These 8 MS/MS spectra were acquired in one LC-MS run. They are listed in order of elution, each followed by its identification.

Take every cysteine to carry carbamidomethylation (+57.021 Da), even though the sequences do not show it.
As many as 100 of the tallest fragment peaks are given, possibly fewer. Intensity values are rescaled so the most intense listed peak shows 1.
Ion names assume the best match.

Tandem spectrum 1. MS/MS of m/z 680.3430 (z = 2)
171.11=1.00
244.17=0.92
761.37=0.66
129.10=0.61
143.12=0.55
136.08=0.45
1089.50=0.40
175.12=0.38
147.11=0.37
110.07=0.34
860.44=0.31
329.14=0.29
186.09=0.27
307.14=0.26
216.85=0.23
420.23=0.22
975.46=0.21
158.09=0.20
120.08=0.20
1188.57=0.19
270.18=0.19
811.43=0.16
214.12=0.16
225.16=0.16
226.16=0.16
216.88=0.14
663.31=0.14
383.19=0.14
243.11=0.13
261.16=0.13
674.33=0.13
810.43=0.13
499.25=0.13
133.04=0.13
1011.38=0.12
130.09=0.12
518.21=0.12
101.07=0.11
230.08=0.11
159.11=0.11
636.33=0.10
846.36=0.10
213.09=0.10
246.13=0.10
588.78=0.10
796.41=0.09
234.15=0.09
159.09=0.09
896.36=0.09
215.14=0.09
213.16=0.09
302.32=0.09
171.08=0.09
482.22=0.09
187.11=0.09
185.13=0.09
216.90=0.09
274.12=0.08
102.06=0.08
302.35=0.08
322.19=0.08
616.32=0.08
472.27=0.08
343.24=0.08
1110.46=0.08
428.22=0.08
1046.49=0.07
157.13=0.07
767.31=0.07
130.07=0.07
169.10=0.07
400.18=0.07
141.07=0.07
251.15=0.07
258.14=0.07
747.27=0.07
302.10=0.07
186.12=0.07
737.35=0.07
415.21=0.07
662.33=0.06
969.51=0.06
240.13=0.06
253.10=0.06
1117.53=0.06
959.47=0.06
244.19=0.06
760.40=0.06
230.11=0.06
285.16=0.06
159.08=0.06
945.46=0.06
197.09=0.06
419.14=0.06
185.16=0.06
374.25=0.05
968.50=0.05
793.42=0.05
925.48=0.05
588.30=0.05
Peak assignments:
147.11,y1
244.17,y2
343.24,y3
472.27,y4
674.33,y6
761.37,y7
860.44,y8
975.46,y9
1089.50,y10
1188.57,y11
171.11,b2
270.18,b3
499.25,b5
129.10,y1-18
130.09,y1-17
226.16,y2-18
482.22,b5-17
143.12,a2
285.16,int. AVN
329.14,int. VND
400.18,int. AVND
419.14,int. SSDE
428.22,int. VNDV
102.06,imm(E)
Match: VAVNDVSSDEVPK selected as M+1
P(correct): 0.99
Calculated monoisotopic mass: 1357.6725 Da
Share of listed intensity explained: 45%

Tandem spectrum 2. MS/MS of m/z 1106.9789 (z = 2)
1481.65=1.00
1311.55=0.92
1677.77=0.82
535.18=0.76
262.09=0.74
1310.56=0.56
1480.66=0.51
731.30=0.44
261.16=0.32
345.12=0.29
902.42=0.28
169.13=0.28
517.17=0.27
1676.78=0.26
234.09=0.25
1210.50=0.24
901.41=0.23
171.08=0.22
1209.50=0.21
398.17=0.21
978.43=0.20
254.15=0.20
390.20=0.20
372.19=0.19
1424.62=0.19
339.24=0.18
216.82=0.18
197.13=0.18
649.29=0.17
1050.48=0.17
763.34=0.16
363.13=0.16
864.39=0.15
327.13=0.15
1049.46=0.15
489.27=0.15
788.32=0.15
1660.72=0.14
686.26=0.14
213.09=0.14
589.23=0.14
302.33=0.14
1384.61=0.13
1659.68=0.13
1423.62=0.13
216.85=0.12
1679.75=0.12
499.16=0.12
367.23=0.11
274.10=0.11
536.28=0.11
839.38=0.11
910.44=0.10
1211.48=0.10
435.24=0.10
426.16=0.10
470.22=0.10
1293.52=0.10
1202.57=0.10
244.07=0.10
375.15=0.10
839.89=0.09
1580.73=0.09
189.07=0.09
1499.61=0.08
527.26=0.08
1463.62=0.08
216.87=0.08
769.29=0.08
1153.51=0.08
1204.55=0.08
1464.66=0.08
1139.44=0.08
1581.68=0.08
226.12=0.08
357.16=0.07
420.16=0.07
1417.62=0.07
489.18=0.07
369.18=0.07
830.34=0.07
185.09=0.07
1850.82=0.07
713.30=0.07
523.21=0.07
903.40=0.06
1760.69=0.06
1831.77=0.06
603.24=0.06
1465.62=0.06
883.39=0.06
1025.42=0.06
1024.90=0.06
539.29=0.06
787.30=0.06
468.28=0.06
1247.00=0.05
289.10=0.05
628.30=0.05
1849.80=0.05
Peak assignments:
261.16,y2
390.20,y3
489.27,y4
649.29,y5
763.34,y6
864.39,y7
978.43,y8
1049.46,y9
1209.50,y10
1310.56,y11
1423.62,y12
1480.66,y13
1676.78,y15
262.09,b2
363.13,b3
420.16,b4
535.18,b5
731.30,b7
788.32,b8
901.41,b9
372.19,y3-18
1293.52,y11-17
1463.62,y13-17
244.07,b2-18
345.12,b3-18
517.17,b5-18
713.30,b7-18
883.39,b9-18
234.09,a2
169.13,int. PV-28
185.09,int. DP-28
197.13,int. PV
213.09,int. DP
254.15,int. PVG
274.10,int. TGD
367.23,int. PVGI
369.18,int. GDPV
375.15,int. TTGD
468.28,int. PVGIT
902.42,b9 isotope
1210.50,y10 isotope
1311.55,y11 isotope
1424.62,y12 isotope
1481.65,y13 isotope
1677.77,y15 isotope
Match: CTTGDPVGITCANTNCVENK selected as M+2
P(correct): 0.98
Calculated monoisotopic mass: 2209.9402 Da
Share of listed intensity explained: 69%

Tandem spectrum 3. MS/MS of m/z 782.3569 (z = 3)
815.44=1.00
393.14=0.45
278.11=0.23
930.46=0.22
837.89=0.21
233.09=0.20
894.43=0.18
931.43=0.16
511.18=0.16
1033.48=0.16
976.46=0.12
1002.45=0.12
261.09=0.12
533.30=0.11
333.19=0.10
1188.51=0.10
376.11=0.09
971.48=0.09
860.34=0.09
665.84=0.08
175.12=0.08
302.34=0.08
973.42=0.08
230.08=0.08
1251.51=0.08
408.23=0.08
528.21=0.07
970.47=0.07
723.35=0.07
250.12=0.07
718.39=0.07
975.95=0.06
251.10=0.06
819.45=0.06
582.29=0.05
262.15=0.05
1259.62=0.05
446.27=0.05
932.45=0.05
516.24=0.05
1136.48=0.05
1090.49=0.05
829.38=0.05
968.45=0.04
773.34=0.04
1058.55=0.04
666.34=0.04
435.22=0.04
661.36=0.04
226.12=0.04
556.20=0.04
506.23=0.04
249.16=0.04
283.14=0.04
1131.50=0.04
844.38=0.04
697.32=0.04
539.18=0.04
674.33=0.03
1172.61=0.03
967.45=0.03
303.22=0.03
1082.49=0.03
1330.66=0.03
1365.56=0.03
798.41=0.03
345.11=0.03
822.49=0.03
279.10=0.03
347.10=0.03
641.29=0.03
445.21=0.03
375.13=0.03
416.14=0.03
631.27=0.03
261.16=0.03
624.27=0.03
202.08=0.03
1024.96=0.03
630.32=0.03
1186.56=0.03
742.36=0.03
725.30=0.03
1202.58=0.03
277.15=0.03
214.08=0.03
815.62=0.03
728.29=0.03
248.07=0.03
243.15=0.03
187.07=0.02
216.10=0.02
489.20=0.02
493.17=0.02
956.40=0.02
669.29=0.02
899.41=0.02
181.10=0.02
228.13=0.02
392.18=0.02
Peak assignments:
175.12,y1
262.15,y2
333.19,y3
446.27,y4
533.30,y5
661.36,y6
718.39,y7
815.44,y8
408.23,y8(2+)
930.46,y9
1058.55,y10
1172.61,y11
1259.62,y12
630.32,y12(2+)
1330.66,y13
665.84,y13(2+)
723.35,y14(2+)
837.89,y16(2+)
894.43,y17(2+)
975.95,y18(2+)
1033.48,y19(2+)
1090.49,y20(2+)
278.11,b2
393.14,b3
556.20,b4
669.29,b5
798.41,y8-17
829.38,y16-17(2+)
967.45,y18-17(2+)
1024.96,y19-17(2+)
261.09,b2-17
375.13,b3-18
376.11,b3-17
539.18,b4-17
250.12,a2
528.21,a4
641.29,a5
187.07,int. DA
202.08,int. SN
216.10,int. QS
228.13,int. LN
230.08,int. ND
243.15,int. NK
249.16,int. YL-28
251.10,int. DY-28
277.15,int. YL
279.10,int. DY
283.14,int. PGQ
345.11,int. NDD
392.18,int. DYL
416.14,int. NDDA
445.21,int. SNKD
506.23,int. NDYL
Match: YNDYLNDDASNKDPGQSIASR selected as M+2
P(correct): 0.99
Calculated monoisotopic mass: 2342.0411 Da
Share of listed intensity explained: 65%

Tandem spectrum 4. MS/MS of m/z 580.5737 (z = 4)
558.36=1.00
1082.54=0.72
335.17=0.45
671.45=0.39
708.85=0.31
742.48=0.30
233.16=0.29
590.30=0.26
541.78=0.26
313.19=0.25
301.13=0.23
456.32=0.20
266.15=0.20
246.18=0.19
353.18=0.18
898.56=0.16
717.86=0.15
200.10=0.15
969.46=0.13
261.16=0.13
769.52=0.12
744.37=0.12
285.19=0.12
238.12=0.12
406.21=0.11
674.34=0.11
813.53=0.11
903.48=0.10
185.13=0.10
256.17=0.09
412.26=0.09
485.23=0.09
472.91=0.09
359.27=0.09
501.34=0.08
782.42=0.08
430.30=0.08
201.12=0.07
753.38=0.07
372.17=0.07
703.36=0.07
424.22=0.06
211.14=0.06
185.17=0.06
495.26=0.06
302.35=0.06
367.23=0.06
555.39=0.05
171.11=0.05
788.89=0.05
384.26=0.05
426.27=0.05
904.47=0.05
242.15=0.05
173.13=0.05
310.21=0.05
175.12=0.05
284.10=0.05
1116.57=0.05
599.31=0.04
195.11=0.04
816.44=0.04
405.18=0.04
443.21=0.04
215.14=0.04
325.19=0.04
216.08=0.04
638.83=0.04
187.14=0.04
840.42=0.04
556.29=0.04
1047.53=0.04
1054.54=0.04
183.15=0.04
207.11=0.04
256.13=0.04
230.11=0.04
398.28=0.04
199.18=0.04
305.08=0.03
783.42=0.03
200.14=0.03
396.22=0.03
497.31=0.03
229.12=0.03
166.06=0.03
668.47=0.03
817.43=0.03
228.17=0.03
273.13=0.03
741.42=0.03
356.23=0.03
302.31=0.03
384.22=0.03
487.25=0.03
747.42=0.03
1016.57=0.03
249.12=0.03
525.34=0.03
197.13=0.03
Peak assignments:
246.18,y2
359.27,y3
430.30,y4
501.34,y5
558.36,y6
671.45,y7
742.48,y8
813.53,y9
301.13,b2
372.17,b3
443.21,b4
556.29,b5
703.36,b6
840.42,b7
969.46,b8
485.23,b8(2+)
1082.54,b9
541.78,b9(2+)
590.30,b10(2+)
638.83,b11(2+)
674.34,b12(2+)
717.86,b13(2+)
753.38,b14(2+)
788.89,b15(2+)
228.17,y2-18
708.85,b13-18(2+)
744.37,b14-18(2+)
273.13,a2
1054.54,a9
171.11,int. LG
183.15,int. LP-28
185.13,int. AL
195.11,int. PP
200.10,int. GAA
211.14,int. LP
230.11,int. ASA
233.16,int. LF-28
238.12,int. PAS-18
242.15,int. ALG
256.13,int. PAS
256.17,int. AAL
261.16,int. LF
266.15,int. PPA
313.19,int. AALG
353.18,int. PPAS
424.22,int. PPASA
495.26,int. PPASAA
Match: YHAALFHELPPASAAALGAALVK selected as M+1
P(correct): 0.99
Calculated monoisotopic mass: 2317.2583 Da
Share of listed intensity explained: 68%

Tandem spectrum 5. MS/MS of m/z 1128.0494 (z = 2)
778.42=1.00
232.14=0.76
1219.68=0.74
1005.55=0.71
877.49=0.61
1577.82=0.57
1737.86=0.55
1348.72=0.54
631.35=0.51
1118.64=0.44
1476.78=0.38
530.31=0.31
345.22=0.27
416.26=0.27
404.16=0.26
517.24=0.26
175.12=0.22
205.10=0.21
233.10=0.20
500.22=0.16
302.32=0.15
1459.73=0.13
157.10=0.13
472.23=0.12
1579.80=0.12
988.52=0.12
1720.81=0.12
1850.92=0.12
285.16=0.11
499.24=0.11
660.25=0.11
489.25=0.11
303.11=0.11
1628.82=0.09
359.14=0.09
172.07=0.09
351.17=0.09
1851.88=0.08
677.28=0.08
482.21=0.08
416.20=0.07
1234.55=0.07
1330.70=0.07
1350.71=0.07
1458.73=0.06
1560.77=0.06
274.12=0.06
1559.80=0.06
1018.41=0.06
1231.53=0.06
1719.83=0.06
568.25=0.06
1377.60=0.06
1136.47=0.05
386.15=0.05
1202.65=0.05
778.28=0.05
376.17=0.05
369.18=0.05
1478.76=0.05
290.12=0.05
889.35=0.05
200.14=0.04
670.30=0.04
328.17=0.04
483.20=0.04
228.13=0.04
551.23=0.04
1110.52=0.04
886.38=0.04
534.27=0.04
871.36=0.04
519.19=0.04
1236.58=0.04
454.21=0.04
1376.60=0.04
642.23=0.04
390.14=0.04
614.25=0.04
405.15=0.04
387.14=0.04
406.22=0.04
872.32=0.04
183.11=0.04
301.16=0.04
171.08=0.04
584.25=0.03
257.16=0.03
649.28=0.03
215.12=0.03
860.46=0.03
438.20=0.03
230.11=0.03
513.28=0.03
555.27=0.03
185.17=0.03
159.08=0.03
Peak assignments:
175.12,y1
232.14,y2
345.22,y3
416.26,y4
530.31,y5
631.35,y6
778.42,y7
877.49,y8
1005.55,y9
1118.64,y10
1219.68,y11
1348.72,y12
1476.78,y13
1577.82,y14
1737.86,y15
233.10,b2
290.12,b3
404.16,b4
517.24,b5
677.28,b6
1136.47,b10
1377.60,b12
215.12,y2-17
513.28,y5-17
860.46,y8-17
988.52,y9-17
1202.65,y11-17
1330.70,y12-18
1459.73,y13-17
1559.80,y14-18
1719.83,y15-18
1720.81,y15-17
386.15,b4-18
499.24,b5-18
500.22,b5-17
660.25,b6-17
889.35,b8-17
205.10,a2
376.17,a4
489.25,a5
649.28,a6
172.07,int. GN
200.14,int. NL-28
228.13,int. NL
230.11,int. TQ
274.12,int. LC
285.16,int. GNL
303.11,int. MGN
390.14,int. CTQ
416.20,int. MGNL
519.19,int. CTQE
Match: TMGNLCTQETLQVFTNAIGR selected as M+1
P(correct): 0.99
Calculated monoisotopic mass: 2253.0882 Da
Share of listed intensity explained: 81%

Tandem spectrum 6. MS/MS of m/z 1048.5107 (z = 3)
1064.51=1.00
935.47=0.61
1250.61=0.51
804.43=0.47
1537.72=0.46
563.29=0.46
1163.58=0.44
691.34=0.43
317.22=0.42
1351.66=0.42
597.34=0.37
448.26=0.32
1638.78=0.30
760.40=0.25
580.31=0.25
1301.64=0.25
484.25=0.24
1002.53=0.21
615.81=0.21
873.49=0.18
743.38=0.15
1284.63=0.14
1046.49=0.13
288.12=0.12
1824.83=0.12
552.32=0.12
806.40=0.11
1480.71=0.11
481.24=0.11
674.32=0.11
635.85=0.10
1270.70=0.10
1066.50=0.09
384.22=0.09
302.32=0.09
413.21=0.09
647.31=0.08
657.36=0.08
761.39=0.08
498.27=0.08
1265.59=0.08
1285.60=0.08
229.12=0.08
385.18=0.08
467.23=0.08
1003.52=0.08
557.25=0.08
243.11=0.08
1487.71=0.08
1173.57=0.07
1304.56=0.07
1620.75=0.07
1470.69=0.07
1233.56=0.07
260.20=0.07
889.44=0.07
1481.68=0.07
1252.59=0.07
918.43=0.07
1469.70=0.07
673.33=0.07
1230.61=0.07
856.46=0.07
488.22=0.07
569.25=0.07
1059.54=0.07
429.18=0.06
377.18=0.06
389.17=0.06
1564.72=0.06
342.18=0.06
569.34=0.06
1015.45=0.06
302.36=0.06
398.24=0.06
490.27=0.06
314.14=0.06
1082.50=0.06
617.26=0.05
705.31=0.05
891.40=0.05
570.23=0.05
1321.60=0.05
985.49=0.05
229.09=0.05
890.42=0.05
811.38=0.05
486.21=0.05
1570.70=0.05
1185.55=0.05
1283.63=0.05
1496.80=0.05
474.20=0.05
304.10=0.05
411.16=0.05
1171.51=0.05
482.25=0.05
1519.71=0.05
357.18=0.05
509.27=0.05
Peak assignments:
260.20,y2
317.22,y3
448.26,y4
563.29,y5
691.34,y6
804.43,y7
935.47,y8
1064.51,y9
1163.58,y10
1250.61,y11
1351.66,y12
1480.71,y13
1537.72,y14
1638.78,y15
384.22,b4
498.27,b5
597.34,b6
760.40,b7
873.49,b8
1002.53,b9
1059.54,b10
1230.61,b12
1301.64,b13
673.33,y6-18
674.32,y6-17
1046.49,y9-18
1519.71,y14-18
1620.75,y15-18
811.38,y15-17(2+)
481.24,b5-17
580.31,b6-17
743.38,b7-17
856.46,b8-17
985.49,b9-17
1283.63,b13-18
1284.63,b13-17
569.34,a6
229.09,int. GNG
229.12,int. VE
243.11,int. QN
288.12,int. TGE
304.10,int. DMG
314.14,int. AQN
342.18,int. QNV
377.18,int. NVY
385.18,int. AAQN
389.17,int. TGET
413.21,int. AQNV
488.22,int. MLQD
490.27,int. NVYL
Match: IAAQNVYLEGNGAW(ox)TGETSVEMLQDMGLK selected as M+2
P(correct): 0.90
Calculated monoisotopic mass: 3140.4795 Da
Share of listed intensity explained: 72%

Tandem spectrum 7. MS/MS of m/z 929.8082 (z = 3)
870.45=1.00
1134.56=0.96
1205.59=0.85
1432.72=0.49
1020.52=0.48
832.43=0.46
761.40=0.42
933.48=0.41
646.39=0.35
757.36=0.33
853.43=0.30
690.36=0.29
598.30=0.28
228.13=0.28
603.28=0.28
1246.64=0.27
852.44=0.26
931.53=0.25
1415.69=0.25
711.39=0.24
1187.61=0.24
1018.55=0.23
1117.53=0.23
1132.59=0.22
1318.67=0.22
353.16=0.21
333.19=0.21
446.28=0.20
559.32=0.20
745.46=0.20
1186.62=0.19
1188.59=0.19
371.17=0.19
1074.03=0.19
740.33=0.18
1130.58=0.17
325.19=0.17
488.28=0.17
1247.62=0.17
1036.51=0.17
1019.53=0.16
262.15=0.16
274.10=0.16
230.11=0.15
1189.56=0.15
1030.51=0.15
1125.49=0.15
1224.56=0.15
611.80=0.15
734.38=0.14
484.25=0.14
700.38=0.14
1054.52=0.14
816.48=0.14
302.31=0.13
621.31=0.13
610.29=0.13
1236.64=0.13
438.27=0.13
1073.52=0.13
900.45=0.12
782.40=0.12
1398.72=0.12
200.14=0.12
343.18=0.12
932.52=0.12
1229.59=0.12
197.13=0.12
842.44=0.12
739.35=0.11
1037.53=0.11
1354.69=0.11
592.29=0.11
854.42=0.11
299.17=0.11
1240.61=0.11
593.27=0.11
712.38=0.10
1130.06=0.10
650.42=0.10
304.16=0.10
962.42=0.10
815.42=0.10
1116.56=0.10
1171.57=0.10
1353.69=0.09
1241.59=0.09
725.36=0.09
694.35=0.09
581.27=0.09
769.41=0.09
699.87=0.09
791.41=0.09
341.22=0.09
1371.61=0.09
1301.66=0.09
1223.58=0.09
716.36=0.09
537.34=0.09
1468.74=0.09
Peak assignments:
304.16,y2
488.28,y4
559.32,y5
690.36,y6
761.40,y7
832.43,y8
933.48,y9
1020.52,y10
1134.56,y11
1205.59,y12
1318.67,y13
1432.72,y14
610.29,b6
757.36,b7
870.45,b8
484.25,b9(2+)
1054.52,b10
1240.61,b11
1353.69,b12
734.38,b13(2+)
815.42,y8-17
1116.56,y11-18
1117.53,y11-17
1301.66,y13-17
1415.69,y14-17
592.29,b6-18
593.27,b6-17
739.35,b7-18
740.33,b7-17
852.44,b8-18
853.43,b8-17
1036.51,b10-18
1223.58,b11-17
611.80,b11-18(2+)
725.36,b13-18(2+)
782.40,b14-17(2+)
200.14,int. IN-28
228.13,int. IN
299.17,int. NLA
341.22,int. INL
353.16,int. PSW-18
371.17,int. PSW
598.30,int. PSWIN
711.39,int. PSWINL
1354.69,b12 isotope
Match: QGHSSIFLPSWINLANSTAAMAALER selected as M+2
P(correct): 0.99
Calculated monoisotopic mass: 2784.4017 Da
Share of listed intensity explained: 58%

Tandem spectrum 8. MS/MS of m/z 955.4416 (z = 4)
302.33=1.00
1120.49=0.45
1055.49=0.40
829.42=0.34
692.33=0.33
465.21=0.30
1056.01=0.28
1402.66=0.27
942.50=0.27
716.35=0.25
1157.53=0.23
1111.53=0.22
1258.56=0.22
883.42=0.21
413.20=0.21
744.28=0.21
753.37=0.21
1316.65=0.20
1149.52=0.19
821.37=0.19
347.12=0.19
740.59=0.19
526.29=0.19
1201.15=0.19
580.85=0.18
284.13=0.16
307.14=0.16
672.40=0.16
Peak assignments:
307.14,y2
465.21,y4
692.33,y7
821.37,y8
1120.49,y11
716.35,b6
829.42,b7
942.50,b8
1055.49,b19(2+)
Match: KCNAEIIIGSTDSVYSHYAWCLQGQNEGGIGTCK selected as M+2
P(correct): 0.85
Calculated monoisotopic mass: 3815.7342 Da
Share of listed intensity explained: 36%

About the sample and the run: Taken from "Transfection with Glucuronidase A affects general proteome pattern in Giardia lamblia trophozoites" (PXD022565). The sample was sourced from Giardia duodenalis assemblage B. The sample was digested using trypsin. Note that the data were acquired on Q Exactive HF with HCD fragmentation.